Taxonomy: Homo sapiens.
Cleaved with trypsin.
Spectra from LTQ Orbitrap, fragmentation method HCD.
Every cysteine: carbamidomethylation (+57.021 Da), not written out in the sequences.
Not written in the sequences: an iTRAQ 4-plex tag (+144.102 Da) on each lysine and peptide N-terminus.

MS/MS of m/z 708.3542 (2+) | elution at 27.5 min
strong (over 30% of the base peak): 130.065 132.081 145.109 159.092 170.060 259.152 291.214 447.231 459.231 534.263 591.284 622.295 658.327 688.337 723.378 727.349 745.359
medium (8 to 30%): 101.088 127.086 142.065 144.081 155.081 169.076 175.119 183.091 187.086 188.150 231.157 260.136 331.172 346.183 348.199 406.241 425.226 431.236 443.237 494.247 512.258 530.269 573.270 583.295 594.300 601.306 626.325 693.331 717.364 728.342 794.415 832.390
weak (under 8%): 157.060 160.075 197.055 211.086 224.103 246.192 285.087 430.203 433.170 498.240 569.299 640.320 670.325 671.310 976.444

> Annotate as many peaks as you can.
- 291.214: y1
- 406.241: y2
- 569.299: y3
- 626.325: y4
- 723.378: y5
- 794.415: y6
- 260.136: b1
- 331.172: b2
- 459.231: b3
- 622.295: b4
- 693.331: b5
- 534.263: y8-H2O^2+
- 431.236: a3
- 594.300: a4
- 433.170: int. PGYD
- 145.109: intact tag

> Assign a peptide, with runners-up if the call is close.
DAQYAPGYDK
Confidence: 0.99

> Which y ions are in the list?
y1, y2, y3, y4, y5 and y6.

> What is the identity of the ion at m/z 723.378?
The peak at m/z 723.378 belongs to y5, i.e. the last 5 residues (PGYDK), charge 1+.

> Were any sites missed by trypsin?
Missed cleavages: none.